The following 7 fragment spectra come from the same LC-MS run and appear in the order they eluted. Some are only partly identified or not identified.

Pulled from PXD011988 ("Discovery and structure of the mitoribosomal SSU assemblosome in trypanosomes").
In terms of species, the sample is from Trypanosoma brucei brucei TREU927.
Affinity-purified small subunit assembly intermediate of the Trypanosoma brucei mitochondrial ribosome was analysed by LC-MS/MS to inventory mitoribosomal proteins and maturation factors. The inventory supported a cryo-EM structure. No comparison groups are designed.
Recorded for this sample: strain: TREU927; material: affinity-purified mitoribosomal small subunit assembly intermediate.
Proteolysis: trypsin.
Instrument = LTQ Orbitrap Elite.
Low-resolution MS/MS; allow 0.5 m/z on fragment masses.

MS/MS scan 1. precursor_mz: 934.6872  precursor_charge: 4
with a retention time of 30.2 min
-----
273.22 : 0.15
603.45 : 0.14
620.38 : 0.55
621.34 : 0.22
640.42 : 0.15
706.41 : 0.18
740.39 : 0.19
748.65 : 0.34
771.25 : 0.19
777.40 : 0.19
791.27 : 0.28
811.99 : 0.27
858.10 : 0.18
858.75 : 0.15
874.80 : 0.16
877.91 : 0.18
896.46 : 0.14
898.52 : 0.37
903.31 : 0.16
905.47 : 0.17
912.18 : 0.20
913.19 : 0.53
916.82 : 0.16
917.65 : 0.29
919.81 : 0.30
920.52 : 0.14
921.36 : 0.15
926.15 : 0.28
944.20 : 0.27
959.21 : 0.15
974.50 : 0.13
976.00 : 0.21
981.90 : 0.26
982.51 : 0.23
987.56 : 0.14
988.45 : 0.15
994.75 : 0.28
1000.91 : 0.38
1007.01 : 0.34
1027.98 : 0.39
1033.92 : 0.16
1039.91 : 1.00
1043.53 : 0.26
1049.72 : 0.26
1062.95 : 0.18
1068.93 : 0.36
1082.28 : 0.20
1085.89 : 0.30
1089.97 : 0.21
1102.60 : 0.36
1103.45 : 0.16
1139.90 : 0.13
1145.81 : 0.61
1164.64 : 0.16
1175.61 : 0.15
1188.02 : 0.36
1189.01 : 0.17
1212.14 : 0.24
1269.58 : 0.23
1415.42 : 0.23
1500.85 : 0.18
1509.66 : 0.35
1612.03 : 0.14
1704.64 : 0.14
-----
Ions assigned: y6 at 620.38, y15^2 at 748.65, y35^3 at 1145.81, b13^2 at 640.42, b18^2 at 898.52, b22^2 at 1085.89, b26^3 at 858.10, b30^3 at 987.56, b31^2 +G at 1509.66, b32^3 +V at 1039.91, b33^3 +S at 1068.93, b34^3 +T at 1102.60, b37^3 +EGA at 1188.02, y12 or b24^2 at 1164.64, y6+i at 621.34
Interpretation: TLSHNHVDGSGSSQTSLSSSLSASDESSTLGVSTEGAR, probability 70%

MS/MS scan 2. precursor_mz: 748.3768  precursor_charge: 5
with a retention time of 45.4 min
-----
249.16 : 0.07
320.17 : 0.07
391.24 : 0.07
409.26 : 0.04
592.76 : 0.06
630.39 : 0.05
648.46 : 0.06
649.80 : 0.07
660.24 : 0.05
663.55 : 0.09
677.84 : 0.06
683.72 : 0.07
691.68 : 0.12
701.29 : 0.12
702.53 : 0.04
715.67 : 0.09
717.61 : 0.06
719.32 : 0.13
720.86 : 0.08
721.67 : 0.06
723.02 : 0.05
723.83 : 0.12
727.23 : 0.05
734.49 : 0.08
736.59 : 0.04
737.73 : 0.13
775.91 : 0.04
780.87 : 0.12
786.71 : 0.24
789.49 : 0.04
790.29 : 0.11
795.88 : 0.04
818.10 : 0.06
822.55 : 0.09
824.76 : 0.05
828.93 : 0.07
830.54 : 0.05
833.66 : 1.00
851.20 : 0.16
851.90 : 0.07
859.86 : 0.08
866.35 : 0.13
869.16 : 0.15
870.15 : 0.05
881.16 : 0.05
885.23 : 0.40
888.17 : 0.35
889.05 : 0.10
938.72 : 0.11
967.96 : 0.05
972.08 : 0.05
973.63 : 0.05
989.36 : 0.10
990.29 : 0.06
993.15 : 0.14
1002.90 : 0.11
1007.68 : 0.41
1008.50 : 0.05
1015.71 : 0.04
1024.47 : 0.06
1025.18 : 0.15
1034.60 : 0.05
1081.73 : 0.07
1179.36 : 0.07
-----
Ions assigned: -
Interpretation: unassigned

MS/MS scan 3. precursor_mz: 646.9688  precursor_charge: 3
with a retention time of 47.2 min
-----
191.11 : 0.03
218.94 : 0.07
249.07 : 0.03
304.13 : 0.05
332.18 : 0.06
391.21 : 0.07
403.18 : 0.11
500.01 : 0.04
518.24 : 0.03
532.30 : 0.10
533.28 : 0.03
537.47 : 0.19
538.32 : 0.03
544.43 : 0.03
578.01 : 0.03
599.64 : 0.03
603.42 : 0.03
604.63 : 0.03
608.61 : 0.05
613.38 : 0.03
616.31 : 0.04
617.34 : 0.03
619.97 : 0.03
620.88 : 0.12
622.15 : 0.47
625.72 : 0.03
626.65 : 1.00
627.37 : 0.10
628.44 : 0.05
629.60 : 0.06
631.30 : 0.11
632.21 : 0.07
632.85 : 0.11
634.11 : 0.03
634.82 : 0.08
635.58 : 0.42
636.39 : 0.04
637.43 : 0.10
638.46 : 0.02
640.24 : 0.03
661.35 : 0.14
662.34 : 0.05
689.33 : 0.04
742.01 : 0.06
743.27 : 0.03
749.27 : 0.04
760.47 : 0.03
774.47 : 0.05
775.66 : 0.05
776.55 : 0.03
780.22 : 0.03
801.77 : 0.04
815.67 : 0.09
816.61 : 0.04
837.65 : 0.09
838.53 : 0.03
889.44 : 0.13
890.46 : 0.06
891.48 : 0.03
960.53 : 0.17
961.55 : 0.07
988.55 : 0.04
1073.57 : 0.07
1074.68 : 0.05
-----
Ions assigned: -
Interpretation: no confident match

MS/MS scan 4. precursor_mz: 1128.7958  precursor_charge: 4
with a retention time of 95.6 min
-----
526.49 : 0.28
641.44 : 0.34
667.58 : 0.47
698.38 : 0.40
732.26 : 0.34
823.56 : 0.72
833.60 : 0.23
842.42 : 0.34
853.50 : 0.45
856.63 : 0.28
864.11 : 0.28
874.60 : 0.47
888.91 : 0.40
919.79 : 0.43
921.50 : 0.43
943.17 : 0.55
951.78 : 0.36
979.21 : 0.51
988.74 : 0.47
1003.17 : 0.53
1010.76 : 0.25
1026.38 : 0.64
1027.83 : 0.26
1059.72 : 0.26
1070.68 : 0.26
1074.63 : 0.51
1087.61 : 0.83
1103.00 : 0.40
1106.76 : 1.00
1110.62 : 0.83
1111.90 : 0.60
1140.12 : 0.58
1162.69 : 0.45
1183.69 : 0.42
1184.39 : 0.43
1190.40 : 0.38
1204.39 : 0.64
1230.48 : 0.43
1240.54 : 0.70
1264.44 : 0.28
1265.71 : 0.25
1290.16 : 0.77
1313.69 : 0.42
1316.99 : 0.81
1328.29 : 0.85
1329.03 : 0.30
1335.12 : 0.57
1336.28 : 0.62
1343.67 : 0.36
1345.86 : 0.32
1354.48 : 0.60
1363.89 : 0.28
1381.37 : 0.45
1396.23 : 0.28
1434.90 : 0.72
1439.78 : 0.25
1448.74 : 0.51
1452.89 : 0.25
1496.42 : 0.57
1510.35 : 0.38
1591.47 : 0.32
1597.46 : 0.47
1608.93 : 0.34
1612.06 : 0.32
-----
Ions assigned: -
Interpretation: unknown

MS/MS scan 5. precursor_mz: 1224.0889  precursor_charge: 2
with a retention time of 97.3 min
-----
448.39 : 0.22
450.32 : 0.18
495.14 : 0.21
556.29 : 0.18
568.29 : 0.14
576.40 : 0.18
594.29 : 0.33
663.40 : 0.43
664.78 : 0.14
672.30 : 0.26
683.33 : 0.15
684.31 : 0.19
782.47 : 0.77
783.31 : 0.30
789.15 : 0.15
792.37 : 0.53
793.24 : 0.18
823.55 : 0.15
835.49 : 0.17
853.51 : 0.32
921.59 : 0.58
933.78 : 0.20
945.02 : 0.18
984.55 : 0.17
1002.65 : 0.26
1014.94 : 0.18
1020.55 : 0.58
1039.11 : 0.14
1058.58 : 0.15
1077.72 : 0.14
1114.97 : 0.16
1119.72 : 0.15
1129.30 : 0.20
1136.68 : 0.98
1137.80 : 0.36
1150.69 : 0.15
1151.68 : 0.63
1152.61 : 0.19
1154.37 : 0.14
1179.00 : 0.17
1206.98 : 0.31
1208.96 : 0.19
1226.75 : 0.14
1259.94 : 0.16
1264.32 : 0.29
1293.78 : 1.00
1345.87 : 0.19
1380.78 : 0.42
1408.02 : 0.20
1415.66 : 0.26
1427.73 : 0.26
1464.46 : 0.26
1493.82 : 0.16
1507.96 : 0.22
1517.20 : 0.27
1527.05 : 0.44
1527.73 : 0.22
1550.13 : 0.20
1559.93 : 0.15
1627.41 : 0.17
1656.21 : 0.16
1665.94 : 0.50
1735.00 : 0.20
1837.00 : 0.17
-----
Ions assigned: y10 at 1151.68, y12 +AA at 1293.78, y14 +TI at 1507.96, y16 +AS at 1665.94, b7 at 683.33, b8 +V at 782.47, b9 +A at 853.51, y15-H2O^2 at 789.15, b6-H2O at 594.29, b9-H2O at 835.49, b12-H2O at 1136.68, b8+i at 783.31, b12-H2O+i at 1137.80, y10+i at 1152.61
Interpretation: [-17.0265]-QNGETVAVASTIAAM[+15.9949]VEESQDVAK, probability 50%

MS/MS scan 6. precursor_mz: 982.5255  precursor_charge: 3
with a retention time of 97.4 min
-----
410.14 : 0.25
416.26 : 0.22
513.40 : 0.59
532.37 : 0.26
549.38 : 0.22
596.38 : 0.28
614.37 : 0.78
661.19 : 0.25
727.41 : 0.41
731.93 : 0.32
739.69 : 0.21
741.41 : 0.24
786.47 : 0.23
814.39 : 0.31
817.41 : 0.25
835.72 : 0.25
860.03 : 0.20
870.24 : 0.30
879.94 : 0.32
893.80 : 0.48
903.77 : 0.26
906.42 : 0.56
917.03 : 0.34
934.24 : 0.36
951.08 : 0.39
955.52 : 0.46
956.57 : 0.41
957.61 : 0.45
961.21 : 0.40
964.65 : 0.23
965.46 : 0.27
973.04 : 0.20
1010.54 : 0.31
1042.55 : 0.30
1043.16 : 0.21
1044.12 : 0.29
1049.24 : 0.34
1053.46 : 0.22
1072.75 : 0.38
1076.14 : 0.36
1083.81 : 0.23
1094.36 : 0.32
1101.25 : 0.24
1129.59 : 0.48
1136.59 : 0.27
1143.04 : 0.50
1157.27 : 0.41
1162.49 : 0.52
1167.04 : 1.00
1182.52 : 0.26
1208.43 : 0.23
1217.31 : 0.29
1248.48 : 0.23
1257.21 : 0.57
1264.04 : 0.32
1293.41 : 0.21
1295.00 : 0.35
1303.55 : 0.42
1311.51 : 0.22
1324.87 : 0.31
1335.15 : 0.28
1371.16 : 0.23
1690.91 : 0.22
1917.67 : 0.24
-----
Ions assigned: y4 at 513.40, y5 +T at 614.37, y6 +L at 727.41, y8 +DI at 955.52, y9 +S at 1042.55, b11 at 1083.81, b13 +QL at 1324.87, b20^2 at 1053.46, b22^2 +IL at 1167.04, b23^2 +T at 1217.31, y5-H2O at 596.38, b21-H2O^2 at 1101.25, b23-H2O^2 at 1208.43, y3 or b5 at 416.26
Interpretation: GSLSAAQQQLVQLETSVYSDILTPLQR, probability 90%
Molecular formula: C128H213N35O44 | Calculated monoisotopic mass: 2944.5506 Da

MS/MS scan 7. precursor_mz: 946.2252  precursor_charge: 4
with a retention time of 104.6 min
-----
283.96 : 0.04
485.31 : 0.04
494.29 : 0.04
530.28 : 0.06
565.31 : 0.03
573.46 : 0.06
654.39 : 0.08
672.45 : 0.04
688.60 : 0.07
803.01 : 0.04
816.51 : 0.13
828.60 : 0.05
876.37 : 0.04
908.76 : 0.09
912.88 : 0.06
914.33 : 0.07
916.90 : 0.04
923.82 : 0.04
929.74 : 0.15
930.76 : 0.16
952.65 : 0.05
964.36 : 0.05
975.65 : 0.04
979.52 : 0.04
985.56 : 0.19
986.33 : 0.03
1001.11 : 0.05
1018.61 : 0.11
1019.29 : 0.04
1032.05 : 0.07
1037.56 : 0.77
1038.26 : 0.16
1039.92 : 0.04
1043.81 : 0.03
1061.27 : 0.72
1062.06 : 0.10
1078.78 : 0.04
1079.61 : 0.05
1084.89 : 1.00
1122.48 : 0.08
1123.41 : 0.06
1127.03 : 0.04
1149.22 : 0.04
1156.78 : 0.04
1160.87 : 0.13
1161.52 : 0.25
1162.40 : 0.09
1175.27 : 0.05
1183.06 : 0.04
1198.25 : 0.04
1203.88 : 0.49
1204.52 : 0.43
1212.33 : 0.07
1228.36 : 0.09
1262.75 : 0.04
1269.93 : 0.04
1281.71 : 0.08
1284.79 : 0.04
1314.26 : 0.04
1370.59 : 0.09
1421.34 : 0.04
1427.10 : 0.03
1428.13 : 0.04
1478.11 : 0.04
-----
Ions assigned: y32^3 at 1160.87, b11 at 1161.52, b22^2 or y22^2 at 1203.88, b11+i at 1162.40
Interpretation: LTSPAEFGC[+57.0215]PTTITDEYAPKLNLDSSEITNKGLAK, probability 50%